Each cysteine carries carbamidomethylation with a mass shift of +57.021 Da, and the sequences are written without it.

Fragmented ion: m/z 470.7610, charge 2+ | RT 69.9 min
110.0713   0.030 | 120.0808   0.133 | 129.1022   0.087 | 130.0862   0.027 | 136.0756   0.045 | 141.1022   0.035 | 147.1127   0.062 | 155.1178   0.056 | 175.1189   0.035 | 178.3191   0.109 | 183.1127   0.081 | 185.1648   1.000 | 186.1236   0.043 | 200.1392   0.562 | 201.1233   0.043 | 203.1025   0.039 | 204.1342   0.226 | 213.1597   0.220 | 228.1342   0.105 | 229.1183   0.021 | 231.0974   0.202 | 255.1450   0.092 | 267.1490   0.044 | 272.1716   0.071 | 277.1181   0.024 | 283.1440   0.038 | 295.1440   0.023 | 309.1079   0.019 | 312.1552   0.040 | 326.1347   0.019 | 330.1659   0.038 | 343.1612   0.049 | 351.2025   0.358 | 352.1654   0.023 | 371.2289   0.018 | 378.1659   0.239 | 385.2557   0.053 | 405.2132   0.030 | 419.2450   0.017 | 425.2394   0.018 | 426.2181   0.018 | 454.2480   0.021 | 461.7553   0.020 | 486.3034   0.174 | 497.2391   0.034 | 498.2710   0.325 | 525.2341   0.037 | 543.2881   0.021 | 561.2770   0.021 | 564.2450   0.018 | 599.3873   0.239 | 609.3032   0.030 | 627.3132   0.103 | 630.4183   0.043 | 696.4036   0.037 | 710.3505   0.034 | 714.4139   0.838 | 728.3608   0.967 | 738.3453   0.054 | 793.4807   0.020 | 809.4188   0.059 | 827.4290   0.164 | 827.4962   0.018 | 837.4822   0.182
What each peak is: 147.11 -> y1 +K, 204.13 -> y2 +G, 351.20 -> y3 +F, 498.27 -> y4 +F, 627.31 -> y5 +E, 728.36 -> y6 +T, 827.43 -> y7 +V, 213.16 -> b2 +LV, 129.10 -> y1-H2O, 130.09 -> y1-NH3, 186.12 -> y2-H2O, 609.30 -> y5-H2O, 710.35 -> y6-H2O, 809.42 -> y7-H2O, 405.21 -> y7-H2O 2+, 425.24 -> b4-H2O, 185.16 -> a2, 461.76 -> precursor-H2O 2+, 183.11 -> int(VT-H2O), 201.12 -> int(VT), 203.10 -> int(TE-CO), 231.10 -> int(TE), 267.15 -> int(FF-CO), 277.12 -> int(EF), 295.14 -> int(FF), 312.16 -> int(VTE-H2O), 330.17 -> int(VTE), 352.17 -> int(FFG), 378.17 -> int(TEF), 525.23 -> int(TEFF), 120.08 -> immonium F
Top candidate: LVTEFFGK - firm, 99%
Modified residues: none
Theoretical neutral mass: 939.5066 Da
Share of listed intensity explained: 60%
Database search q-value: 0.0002
Observed mass: 939.507 Da
Stretches of unproven order: none
Another precursor seems to contribute: NIDLTLPR (2+, m/z 471.27): 175.12 -> y1, 228.13 -> b2, 272.17 -> y2, 343.16 -> b3, 385.26 -> y3, 486.30 -> y4, 599.39 -> y5, 714.41 -> y6, 827.50 -> y7

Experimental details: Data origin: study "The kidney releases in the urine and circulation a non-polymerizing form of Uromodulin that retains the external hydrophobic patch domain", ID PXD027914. Protein digestion was performed with trypsin. These are HCD spectra.